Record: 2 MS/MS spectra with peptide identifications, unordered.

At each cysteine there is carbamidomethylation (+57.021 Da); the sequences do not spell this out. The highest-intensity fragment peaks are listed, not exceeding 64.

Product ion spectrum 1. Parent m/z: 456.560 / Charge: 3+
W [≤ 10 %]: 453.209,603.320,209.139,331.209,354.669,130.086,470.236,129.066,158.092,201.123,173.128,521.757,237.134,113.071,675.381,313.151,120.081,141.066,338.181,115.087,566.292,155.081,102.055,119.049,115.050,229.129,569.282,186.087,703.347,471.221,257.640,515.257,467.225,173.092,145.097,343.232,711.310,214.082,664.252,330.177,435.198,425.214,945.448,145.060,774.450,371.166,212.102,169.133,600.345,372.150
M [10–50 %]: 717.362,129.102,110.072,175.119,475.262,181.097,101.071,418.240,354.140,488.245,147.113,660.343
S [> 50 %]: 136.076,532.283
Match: R[Deamidated]SGSVYGGAGGSGVR
Match probability: 90%
Could also be: -
Calculated mass: 1366.6589 Da
Taxon: Sparus aurata
Precursor neutral mass: 1366.658 Da
Order taken from the database: R1-V5, G13-V14
Fragment ions:
mz,ion
101.07,GA-CO internal
115.05,GG internal
129.07,GA internal
136.08,imm(Y)
145.06,SG internal
158.09,y(1)-NH3
175.12,y(1)
186.09,b(4)-H2O++
229.13,y(5)-H2O++
257.64,y(6)-H2O++
331.21,y(3)
354.67,b(7)++
371.17,b(4)-H2O
372.15,b(4)-NH3
418.24,y(4)
470.24,b(5)-H2O
471.22,b(5)-NH3
475.26,y(5)
488.25,b(5)
515.26,y(6)-NH3
532.28,y(6)
603.32,y(7)
660.34,y(8)
717.36,y(9)

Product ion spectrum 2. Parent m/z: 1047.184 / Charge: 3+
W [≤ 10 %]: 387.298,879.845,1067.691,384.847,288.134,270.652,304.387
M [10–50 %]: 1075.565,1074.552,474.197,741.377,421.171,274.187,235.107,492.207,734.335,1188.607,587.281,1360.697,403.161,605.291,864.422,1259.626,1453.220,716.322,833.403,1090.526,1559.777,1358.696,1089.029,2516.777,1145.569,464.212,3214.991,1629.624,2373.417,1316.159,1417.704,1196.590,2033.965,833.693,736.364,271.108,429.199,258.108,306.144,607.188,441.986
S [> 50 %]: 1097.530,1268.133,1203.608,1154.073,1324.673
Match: SFADALEVIPMALAENSGLNPIQTMTEVR with a sodium ion in place of a proton (+21.982 Da); the site is not settled
Match probability: 90%
Could also be: -
Taxon: Sparus aurata
Precursor neutral mass: 3138.530 Da
Fragment ions:
mz,ion
235.11,b(2)
258.11,ADA internal
274.19,y(2)
288.13,b(3)-H2O
306.14,b(3)
403.16,b(4)-H2O
421.17,b(4)
429.20,DALE internal
464.21,a(5)
474.20,b(5)-H2O
492.21,b(5)
587.28,b(6)-H2O
605.29,b(6)
716.32,b(7)-H2O
734.34,b(7)
736.36,y(6)
833.40,b(8)
864.42,y(7)
1074.55,y(9)
1097.53,y(20)++
1145.57,y(21)-NH3++
1154.07,y(21)++
1188.61,y(10)
1203.61,y(22)++
1259.63,y(23)-NH3++
1268.13,y(23)++
1316.16,y(24)-NH3++
1324.67,y(24)++
1358.70,b(13)
1417.70,y(26)++
1453.22,y(27)++
1559.78,y(14)

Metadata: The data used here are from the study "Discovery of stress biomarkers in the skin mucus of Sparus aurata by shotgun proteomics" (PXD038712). Species of origin: Sparus aurata. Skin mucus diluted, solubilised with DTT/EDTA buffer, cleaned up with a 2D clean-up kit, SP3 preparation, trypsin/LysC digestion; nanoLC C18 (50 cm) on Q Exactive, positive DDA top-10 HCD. Recorded for this sample: material: skin mucus; treatment: hypoxia. Cleaved with trypsin. The instrument used was Q Exactive.